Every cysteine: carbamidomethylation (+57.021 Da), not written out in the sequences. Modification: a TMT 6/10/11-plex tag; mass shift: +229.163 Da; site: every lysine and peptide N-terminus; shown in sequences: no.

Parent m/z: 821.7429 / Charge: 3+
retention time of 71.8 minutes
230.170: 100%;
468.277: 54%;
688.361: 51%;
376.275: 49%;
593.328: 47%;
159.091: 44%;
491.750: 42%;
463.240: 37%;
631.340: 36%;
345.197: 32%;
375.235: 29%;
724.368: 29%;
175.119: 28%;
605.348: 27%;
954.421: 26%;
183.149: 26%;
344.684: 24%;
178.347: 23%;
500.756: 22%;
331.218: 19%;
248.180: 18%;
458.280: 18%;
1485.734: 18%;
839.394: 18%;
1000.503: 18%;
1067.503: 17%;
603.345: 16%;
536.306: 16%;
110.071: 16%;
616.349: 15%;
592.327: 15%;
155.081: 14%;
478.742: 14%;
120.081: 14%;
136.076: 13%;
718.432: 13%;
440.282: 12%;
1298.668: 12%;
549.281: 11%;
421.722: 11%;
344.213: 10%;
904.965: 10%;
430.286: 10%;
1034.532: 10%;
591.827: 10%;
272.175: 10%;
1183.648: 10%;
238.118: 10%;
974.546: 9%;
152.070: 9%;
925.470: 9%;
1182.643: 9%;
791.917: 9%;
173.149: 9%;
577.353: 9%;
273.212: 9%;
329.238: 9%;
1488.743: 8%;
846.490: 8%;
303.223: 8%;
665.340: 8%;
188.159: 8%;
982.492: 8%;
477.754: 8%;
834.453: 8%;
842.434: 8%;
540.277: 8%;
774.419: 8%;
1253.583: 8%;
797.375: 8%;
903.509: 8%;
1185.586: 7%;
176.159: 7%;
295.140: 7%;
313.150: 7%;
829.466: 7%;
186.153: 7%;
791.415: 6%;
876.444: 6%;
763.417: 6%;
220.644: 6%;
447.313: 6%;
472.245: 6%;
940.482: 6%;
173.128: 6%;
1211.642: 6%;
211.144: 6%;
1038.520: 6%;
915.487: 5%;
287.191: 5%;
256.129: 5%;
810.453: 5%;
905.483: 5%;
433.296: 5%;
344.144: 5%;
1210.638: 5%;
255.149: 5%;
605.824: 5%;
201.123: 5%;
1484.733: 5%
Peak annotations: 376.28 (y1) | 536.31 (y2) | 593.33 (y3) | 724.37 (y4) | 839.39 (y5) | 954.42 (y6) | 1067.50 (y7) | 1253.58 (y8) | 331.22 (b1) | 468.28 (b2) | 631.34 (b3) | 688.36 (b4) | 344.68 (b4++) | 842.43 (b6) | 421.72 (b6++) | 472.25 (b7++) | 1000.50 (b8) | 500.76 (b8++) | 549.28 (b9++) | 1210.64 (b10) | 605.82 (b10++) | 925.47 (b7-H2O) | 463.24 (b7-H2O++) | 982.49 (b8-H2O) | 491.75 (b8-H2O++) | 540.28 (b9-H2O++) | 303.22 (a1) | 440.28 (a2) | 603.35 (a3) | 1182.64 (a10) | 155.08 (int GP) | 183.15 (int PI-CO) | 211.14 (int PI) | 238.12 (int PGT-H2O) | 256.13 (int PGT) | 313.15 (int GPGT) | 344.14 (int LDD) | 110.07 (immonium H) | 136.08 (immonium Y) | 159.09 (immonium W) | 230.17 (tag ion) | 1183.65 (a10 isotope) | 1211.64 (b10 isotope)
Best match: THYGPGTGPIWLDDMGCK
Probability: 0.99
Calculated mass: 2462.2128 Da
Matched intensity: 60%
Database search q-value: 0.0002

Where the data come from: Organisms in this study: Homo sapiens and Mus musculus. Conditions of this sample: material: patient-derived xenograft tumor; clinical group: ER-positive breast cancer; fraction: 05. Digest: trypsin. The spectra come from LTQ Orbitrap, and fragmentation was by HCD.